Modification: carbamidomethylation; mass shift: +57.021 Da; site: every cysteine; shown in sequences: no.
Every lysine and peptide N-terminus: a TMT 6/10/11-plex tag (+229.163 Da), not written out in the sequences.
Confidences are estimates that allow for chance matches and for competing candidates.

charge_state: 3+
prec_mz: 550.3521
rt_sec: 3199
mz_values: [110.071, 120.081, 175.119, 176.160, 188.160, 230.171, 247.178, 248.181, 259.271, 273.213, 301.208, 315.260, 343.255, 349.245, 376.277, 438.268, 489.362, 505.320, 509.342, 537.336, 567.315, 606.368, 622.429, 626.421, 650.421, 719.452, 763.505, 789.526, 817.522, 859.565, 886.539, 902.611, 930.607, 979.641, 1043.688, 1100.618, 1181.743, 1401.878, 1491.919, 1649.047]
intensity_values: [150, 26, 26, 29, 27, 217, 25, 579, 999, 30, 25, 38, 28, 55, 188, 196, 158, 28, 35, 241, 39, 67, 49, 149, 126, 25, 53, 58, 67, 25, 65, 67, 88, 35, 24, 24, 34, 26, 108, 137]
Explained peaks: {"y1": 376.277, "y2": 489.362, "y3": 626.421, "y5": 886.539, "b1": 301.208, "b2": 438.268, "b3": 537.336, "b4": 650.421, "b5": 763.505, "a1": 273.213, "a3": 509.342, "a4": 622.429, "parent": 1649.047, "imm H": 110.071, "tag ion": 230.171}
Peptide matches:
  AHVILPYHLK | highly likely, 90%
Mods: only the fixed ones | Calculated mass: 1648.0230 Da | Explained intensity: 42% | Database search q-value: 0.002 | From protein: Adenylosuccinate synthetase (purA, P29726) | Residues: 102-111 | Neutral mass: 1648.034 Da

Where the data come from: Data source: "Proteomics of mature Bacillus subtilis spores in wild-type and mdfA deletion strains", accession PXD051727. The sample was sourced from Bacillus subtilis PY79. Conditions of this sample: strain: PY79; material: mature spores; extract: high pH reversed-phase peptide fraction; fraction: 8. Protease for the digest: trypsin. Note that the instrument was Orbitrap Fusion.